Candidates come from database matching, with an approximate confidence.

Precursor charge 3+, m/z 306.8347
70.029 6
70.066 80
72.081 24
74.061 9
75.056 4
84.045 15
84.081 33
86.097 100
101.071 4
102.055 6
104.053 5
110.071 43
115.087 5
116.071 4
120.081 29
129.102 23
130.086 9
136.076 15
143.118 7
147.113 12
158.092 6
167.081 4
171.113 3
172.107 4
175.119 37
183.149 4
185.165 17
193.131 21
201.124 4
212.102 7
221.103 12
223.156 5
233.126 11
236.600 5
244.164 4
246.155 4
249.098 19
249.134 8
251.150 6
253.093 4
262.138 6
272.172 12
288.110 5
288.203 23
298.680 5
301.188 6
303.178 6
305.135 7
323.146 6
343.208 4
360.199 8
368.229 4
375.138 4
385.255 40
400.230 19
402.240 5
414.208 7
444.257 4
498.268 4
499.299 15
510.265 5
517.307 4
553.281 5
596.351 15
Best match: GQHPNPLR
Estimated confidence: likely
Precursor neutral mass: 917.482 Da
Fragment matches:
70.029 6 unknown
70.066 80 imm(P)
72.081 24 unknown
74.061 9 unknown
75.056 4 unknown
84.045 15 imm(Q-NH3)
84.081 33 unknown
86.097 100 imm(L/I)
101.071 4 imm(Q)
102.055 6 unknown
104.053 5 unknown
110.071 43 imm(H)
115.087 5 unknown
116.071 4 unknown
120.081 29 unknown
129.102 23 unknown
130.086 9 unknown
136.076 15 unknown
143.118 7 unknown
147.113 12 unknown
158.092 6 a2
167.081 4 unknown
171.113 3 unknown
172.107 4 unknown
175.119 37 y1
183.149 4 unknown
185.165 17 unknown
193.131 21 y3++
201.124 4 unknown
212.102 7 internal PN
221.103 12 unknown
223.156 5 unknown
233.126 11 unknown
236.600 5 unknown
244.164 4 unknown
246.155 4 unknown
249.098 19 unknown
249.134 8 unknown
251.150 6 unknown
253.093 4 unknown
262.138 6 unknown
272.172 12 unknown
288.110 5 unknown
288.203 23 y2
298.680 5 y5++
301.188 6 unknown
303.178 6 unknown
305.135 7 b3-H2O
323.146 6 b3
343.208 4 unknown
360.199 8 unknown
368.229 4 y3-NH3
375.138 4 unknown
385.255 40 y3
400.230 19 unknown
402.240 5 unknown
414.208 7 unknown
444.257 4 unknown
498.268 4 unknown
499.299 15 y4
510.265 5 unknown
517.307 4 unknown
553.281 5 unknown
596.351 15 y5

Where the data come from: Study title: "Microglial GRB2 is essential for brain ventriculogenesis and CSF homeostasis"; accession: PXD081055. The sample is from Mus musculus. Conditions of this sample: material: whole brain; genotype: wild type (Grb2 fl/fl control). Proteolytic enzyme: trypsin. Which instrument and fragmentation? Q Exactive Plus and HCD.